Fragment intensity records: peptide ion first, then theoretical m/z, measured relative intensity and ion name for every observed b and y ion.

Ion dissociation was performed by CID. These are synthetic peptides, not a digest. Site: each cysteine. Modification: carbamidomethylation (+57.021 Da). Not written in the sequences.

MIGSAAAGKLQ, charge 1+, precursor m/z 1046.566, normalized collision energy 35
388.26 = 0.020 y3
445.28 = 0.080 y4
516.31 = 0.060 y5
531.26 = 0.020 b6
587.35 = 0.060 y6
602.30 = 0.060 b7
658.39 = 0.020 y7
659.32 = 0.040 b8
745.42 = 0.020 y8
787.41 = 0.230 b9
802.44 = 0.120 y9
900.50 = 1.000 b10

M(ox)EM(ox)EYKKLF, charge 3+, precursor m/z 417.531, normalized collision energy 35
166.09 = 0.091 y1
349.72 = 1.000 y5++
487.75 = 0.636 y7++
543.25 = 0.273 b8++
552.28 = 0.545 y8++
553.16 = 0.273 b4

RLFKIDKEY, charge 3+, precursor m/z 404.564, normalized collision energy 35
182.08 = 0.278 y1
209.13 = 0.011 b3++
270.19 = 0.167 b2
273.18 = 0.067 b4++
277.63 = 0.022 y4++
311.12 = 0.078 y2
329.72 = 0.500 b5++
334.17 = 0.556 y5++
387.24 = 0.189 b6++
398.22 = 0.111 y6++
417.26 = 0.645 b3
439.22 = 0.167 y3
451.28 = 0.600 b7++
471.75 = 0.022 y7++
515.81 = 0.567 b8++
528.29 = 0.089 y8++
545.36 = 1.000 b4
554.25 = 0.922 y4
658.44 = 0.044 b5
667.33 = 0.400 y5
773.47 = 0.089 b6
795.42 = 0.011 y6

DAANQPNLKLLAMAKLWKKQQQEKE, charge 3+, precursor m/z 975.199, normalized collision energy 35
372.15 = 0.020 b4
500.21 = 0.050 b5
616.33 = 0.010 y9++
661.32 = 0.020 y5
672.87 = 0.020 y10++
772.43 = 0.040 y12++
789.37 = 0.040 y6
790.43 = 0.020 b15++
824.39 = 0.010 b8
837.95 = 0.020 y13++
846.98 = 0.070 b16++
873.47 = 0.030 y14++
917.47 = 0.120 y7
930.01 = 0.040 y15++
940.02 = 0.040 b17++
952.48 = 0.020 b9
986.56 = 0.040 y16++
1004.06 = 0.020 b18++
1045.56 = 0.060 y8
1050.60 = 0.050 y17++
1065.57 = 0.010 b10
1068.11 = 0.030 b19++
1107.15 = 0.030 y18++
1132.14 = 0.030 b20++
1164.17 = 0.030 y19++
1178.65 = 0.020 b11
1196.17 = 0.040 b21++
1212.69 = 1.000 y20++
1231.64 = 0.090 y9
1260.20 = 0.060 b22++
1276.72 = 0.070 y21++
1324.72 = 0.090 b23++
1333.74 = 0.070 y22++
1344.73 = 0.050 y10
1369.26 = 0.020 y23++
1380.73 = 0.020 b13
1451.77 = 0.010 b14
1472.82 = 0.010 y11

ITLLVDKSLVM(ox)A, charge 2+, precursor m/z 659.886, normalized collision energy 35
215.14 = 0.030 b2
237.09 = 0.250 y2
328.22 = 0.090 b3
336.16 = 0.190 y3
441.31 = 0.200 b4
449.24 = 0.060 y4
496.28 = 0.010 y9++
536.27 = 0.130 y5
540.38 = 0.280 b5
541.84 = 0.150 b10++
552.82 = 0.090 y10++
603.34 = 0.060 y11++
615.36 = 1.000 b11++
779.40 = 0.440 y7
783.50 = 0.100 b7
870.53 = 0.090 b8
878.47 = 0.450 y8
983.61 = 0.340 b9
991.55 = 0.170 y9
1082.68 = 0.920 b10
1104.63 = 0.100 y10

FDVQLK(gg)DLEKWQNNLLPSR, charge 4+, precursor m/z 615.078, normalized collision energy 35
236.65 = 0.020 y4++
262.15 = 0.010 y2
263.10 = 0.030 b2
359.20 = 0.780 y3
362.17 = 0.020 b3
423.23 = 0.020 b6++
471.26 = 0.030 y8++
472.29 = 0.630 y4
480.74 = 0.030 b7++
490.23 = 0.050 b4
499.94 = 0.040 y12+++
506.26 = 0.020 b11+++
537.28 = 0.030 b8++
538.29 = 0.020 y13+++
548.95 = 0.020 b12+++
564.30 = 0.020 y9++
585.37 = 0.160 y5
586.97 = 0.120 b13+++
601.81 = 0.040 b9++
603.31 = 0.070 b5
624.98 = 0.400 b14+++
628.35 = 0.030 y10++
656.69 = 0.130 y15+++
662.67 = 1.000 b15+++
665.85 = 0.020 b10++
692.87 = 0.100 y11++
699.41 = 0.060 y6
700.37 = 0.380 b16+++
732.40 = 0.070 y17+++
732.72 = 0.120 b17+++
749.41 = 0.050 y12++
758.89 = 0.010 b11++
761.73 = 0.020 b18+++
770.74 = 0.040 y18+++
806.93 = 0.080 y13++
813.46 = 0.030 y7
822.92 = 0.110 b12++
845.45 = 0.020 b6
879.94 = 0.040 b13++
936.97 = 0.190 b14++
960.48 = 0.020 b7
984.54 = 0.060 y15++
993.51 = 0.170 b15++
1050.05 = 0.010 b16++

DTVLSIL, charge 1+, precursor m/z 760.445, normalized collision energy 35
316.15 = 0.088 b3
429.23 = 0.235 b4
445.30 = 0.088 y4
516.27 = 0.294 b5
544.37 = 0.029 y5
629.35 = 1.000 b6

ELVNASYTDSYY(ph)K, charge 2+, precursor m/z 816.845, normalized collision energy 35
243.13 = 0.070 b2
342.20 = 0.110 b3
390.14 = 0.200 y2
428.66 = 0.090 y6++
456.25 = 0.110 b4
510.19 = 0.290 y7++
527.28 = 0.190 b5
553.21 = 0.160 y3
589.23 = 0.110 y9++
614.31 = 0.090 b6
640.24 = 0.250 y4
646.25 = 0.350 y10++
695.78 = 0.640 y11++
752.32 = 0.110 y12++
755.26 = 0.410 y5
777.38 = 0.250 b7
856.31 = 0.610 y6
878.43 = 0.060 b8
993.45 = 0.070 b9
1019.38 = 0.600 y7
1080.48 = 0.040 b10
1106.41 = 1.000 y8
1177.44 = 0.330 y9
1243.55 = 0.040 b11
1291.49 = 0.440 y10
1390.56 = 0.090 y11
1486.58 = 0.040 b12